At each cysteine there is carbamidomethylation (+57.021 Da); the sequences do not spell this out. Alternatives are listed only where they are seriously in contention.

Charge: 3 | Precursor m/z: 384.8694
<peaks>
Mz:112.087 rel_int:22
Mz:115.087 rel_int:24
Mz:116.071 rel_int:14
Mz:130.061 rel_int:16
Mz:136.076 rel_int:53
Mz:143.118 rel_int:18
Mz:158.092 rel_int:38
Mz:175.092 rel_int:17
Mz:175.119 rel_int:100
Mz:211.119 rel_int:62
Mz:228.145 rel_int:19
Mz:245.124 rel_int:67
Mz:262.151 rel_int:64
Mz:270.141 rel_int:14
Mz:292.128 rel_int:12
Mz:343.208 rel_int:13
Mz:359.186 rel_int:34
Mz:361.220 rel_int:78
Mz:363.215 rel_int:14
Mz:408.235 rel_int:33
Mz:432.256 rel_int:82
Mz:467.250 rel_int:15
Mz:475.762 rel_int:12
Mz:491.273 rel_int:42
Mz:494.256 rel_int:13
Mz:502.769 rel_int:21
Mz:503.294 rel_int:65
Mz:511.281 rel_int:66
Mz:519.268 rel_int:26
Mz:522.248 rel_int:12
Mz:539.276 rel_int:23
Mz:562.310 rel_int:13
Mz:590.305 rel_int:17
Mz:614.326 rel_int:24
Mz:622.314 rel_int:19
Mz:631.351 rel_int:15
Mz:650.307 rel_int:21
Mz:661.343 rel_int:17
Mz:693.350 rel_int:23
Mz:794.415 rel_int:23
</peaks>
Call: MARYQAAVSR - high, 99%
Modifications: none | Chemical formula: C48H81N17O14S | Calculated mass: 1151.5870 Da | Precursor mass error: -0.5 ppm | Share of listed intensity explained: 74% | Backbone bonds with an ion: 9 of 9 | Observed mass: 1151.586 Da | Order not fixed by the main ion series: none
Matched peaks: y1 at 175.119, y2 at 262.151, y3 at 361.220, y4 at 432.256, y5 at 503.294, y6 at 631.351, y7 at 794.415, y8 2+ at 475.762, y9 2+ at 511.281, b3 at 359.186, b4 at 522.248, b5 at 650.307, y1-NH3 at 158.092, y2-NH3 at 245.124, y3-H2O at 343.208, y6-NH3 at 614.326, y8-NH3 2+ at 467.250, y9-NH3 2+ at 502.769, a2 at 175.092, a4 at 494.256, a5 at 622.314, internal AR at 228.145, internal YQ at 292.128, internal ARYQ at 519.268, immonium R-NH3 at 112.087, immonium Y at 136.076

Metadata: The sample: run type: standard. Precursor fragmentation: HCD. No biological sample was used; the peptides were synthesised.